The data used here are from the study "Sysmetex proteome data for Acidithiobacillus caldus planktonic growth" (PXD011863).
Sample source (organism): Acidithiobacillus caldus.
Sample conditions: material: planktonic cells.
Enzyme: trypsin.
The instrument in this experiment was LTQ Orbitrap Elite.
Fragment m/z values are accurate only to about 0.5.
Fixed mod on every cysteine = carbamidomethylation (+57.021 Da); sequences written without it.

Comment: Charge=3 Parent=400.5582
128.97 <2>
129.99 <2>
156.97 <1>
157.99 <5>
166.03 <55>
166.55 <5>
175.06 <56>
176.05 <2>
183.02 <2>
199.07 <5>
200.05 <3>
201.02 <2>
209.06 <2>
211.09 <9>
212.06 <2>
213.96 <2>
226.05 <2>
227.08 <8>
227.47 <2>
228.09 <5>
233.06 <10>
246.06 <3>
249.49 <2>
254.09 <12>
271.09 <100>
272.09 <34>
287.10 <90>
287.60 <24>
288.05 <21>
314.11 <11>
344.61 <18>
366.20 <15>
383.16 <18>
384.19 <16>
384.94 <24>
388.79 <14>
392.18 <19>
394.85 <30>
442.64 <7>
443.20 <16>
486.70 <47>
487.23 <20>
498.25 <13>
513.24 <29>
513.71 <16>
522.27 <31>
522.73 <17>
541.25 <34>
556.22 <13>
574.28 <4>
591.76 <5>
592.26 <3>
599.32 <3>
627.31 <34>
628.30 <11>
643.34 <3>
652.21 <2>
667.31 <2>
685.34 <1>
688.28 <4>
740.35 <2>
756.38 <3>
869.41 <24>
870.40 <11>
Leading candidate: ARAQAELERR (99%)
Modifications: none; Monoisotopic mass: 1198.6531 Da; Share of listed intensity explained: 55%; Bond coverage: 6 of 9; Protein: Protein HflK (BAE27_14625, A0A1E7YSV5); Order taken from the database: A1-R2, A3-A5
Ions assigned:
m/z 271.09: a3
m/z 287.10: y4^2
m/z 175.06: y1
m/z 166.03: y2^2
m/z 486.70: y8^2
m/z 627.31: b6
m/z 394.85: precursor-18^3
m/z 513.24: b9^2
m/z 869.41: b8
m/z 443.20: y3-17
m/z 498.25: b5
m/z 628.30: b6 M+1
m/z 314.11: b6^2 or y2-17
m/z 870.40: b8 M+1
m/z 211.09: b2-17
m/z 157.99: y1-17
m/z 756.38: y6-17
m/z 740.35: b7